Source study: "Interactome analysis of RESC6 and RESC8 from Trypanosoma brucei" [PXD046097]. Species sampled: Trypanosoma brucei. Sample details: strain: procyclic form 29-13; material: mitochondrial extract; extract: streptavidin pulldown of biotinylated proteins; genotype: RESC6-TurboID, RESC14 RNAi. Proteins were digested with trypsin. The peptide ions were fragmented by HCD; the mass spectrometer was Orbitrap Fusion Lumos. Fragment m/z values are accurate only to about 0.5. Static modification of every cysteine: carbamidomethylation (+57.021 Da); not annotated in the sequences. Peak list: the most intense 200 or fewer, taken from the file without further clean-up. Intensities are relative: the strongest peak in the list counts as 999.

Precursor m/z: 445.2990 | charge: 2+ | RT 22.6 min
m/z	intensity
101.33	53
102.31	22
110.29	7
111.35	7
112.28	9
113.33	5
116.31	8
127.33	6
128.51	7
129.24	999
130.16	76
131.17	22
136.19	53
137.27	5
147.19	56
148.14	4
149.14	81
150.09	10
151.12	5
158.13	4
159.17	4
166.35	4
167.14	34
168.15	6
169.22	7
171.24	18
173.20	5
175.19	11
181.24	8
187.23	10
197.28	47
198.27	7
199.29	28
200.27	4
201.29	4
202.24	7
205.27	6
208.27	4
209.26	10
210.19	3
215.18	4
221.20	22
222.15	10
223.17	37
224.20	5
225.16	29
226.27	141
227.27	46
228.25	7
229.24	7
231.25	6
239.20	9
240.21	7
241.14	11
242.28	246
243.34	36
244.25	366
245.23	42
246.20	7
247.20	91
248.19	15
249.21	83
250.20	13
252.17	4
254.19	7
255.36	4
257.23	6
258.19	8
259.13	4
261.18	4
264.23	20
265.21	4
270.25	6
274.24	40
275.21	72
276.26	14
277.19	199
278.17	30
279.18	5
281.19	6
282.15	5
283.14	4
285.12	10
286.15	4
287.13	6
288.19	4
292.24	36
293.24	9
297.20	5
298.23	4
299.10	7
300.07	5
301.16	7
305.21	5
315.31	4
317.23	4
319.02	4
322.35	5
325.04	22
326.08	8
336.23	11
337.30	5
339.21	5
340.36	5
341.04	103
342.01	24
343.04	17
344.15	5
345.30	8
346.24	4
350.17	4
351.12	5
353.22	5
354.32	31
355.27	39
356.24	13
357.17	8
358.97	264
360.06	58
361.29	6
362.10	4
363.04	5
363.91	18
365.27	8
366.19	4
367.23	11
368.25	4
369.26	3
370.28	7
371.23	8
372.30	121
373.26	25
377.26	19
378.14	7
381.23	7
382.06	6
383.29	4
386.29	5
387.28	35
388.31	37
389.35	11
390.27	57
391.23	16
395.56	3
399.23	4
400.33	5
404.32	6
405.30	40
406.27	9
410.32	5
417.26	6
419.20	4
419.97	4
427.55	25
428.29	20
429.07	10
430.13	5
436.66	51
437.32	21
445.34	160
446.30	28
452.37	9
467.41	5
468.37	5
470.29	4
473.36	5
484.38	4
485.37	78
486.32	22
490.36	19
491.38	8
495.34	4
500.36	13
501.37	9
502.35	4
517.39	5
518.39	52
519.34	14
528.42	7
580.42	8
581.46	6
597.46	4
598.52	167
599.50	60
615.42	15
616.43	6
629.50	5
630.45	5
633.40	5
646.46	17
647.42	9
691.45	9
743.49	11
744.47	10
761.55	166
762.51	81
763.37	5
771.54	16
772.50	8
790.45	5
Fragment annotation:
- y1-H2O, 129.24
- Y immonium, 136.19
- y1, 147.19
- y2-H2O, 226.27
- y2, 244.25
- a2, 264.23
- b2-H2O, 274.24
- b2-NH3, 275.21
- b2, 292.24
- y3-H2O, 354.32
- y3-NH3, 355.27
- y3-NH3 iso1, 356.24
- y3, 372.30
- y3 iso1, 373.26
- b3-H2O, 387.28
- b3-NH3, 388.31
- b3-NH3 iso1, 389.35
- b3, 405.30
- b3 iso1, 406.27
- y4, 485.37
- y4 iso1, 486.32
- b4, 518.39
- b4 iso1, 519.34
- y5, 598.52
- y5 iso1, 599.50
- y6, 761.55
- y6 iso1, 762.51
Proposed sequence: KYILKPK
Conf.: confident
PTMs: none
Molecular formula: C44H76N10O9
Calculated mass: 888.5797 Da
Precursor mass error: +4.2 ppm
Bond coverage: 6 of 6
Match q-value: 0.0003
Protein match: Reiske iron-sulfur protein, mitochondrial (Tb09.211.4700, Q38D40)
Location: 115-121
Species: Trypanosoma brucei